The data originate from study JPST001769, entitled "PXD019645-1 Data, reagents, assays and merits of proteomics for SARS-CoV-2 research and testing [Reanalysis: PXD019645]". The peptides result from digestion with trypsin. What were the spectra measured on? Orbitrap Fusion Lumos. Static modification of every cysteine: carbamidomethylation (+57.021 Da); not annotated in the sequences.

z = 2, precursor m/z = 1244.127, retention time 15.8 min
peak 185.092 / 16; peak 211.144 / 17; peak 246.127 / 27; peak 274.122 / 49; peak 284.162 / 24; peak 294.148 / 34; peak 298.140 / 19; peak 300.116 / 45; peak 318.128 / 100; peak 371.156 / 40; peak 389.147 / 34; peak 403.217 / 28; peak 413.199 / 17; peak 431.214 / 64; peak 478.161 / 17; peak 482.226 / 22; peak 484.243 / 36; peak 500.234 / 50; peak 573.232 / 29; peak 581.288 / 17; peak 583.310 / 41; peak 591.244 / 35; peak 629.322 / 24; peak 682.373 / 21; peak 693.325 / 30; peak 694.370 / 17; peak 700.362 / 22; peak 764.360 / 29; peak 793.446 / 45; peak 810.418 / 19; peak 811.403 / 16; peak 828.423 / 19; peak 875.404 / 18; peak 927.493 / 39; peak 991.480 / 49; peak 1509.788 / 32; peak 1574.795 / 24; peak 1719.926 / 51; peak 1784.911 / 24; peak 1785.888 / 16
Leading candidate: TTDLCIPLPSADLVVQAGQVDM[+15.9949]K 90%
Modifications: oxidation on M22
Formula: C106H179N27O37S2
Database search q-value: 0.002
Measured neutral mass: 2486.239 Da
Order not fixed by the main ion series: T1-D3, I6-V14, V15-Q16, G18-D21, M22-K23
Ion assignments:
185.092  b2-18
294.148  y2
300.116  b3-18
318.128  b3
371.156  internal PSAD
389.147  internal DLC
403.217  a4
413.199  b4-18
431.214  b4
484.243  internal PSADL
573.232  b5-18
583.310  internal PSADLV
591.244  b5
629.322  y6-64
693.325  y6
700.362  y7-64
764.360  y7
828.423  y8-64
927.493  y9-64
991.480  y9
1509.788  y15-64
1719.926  y17-64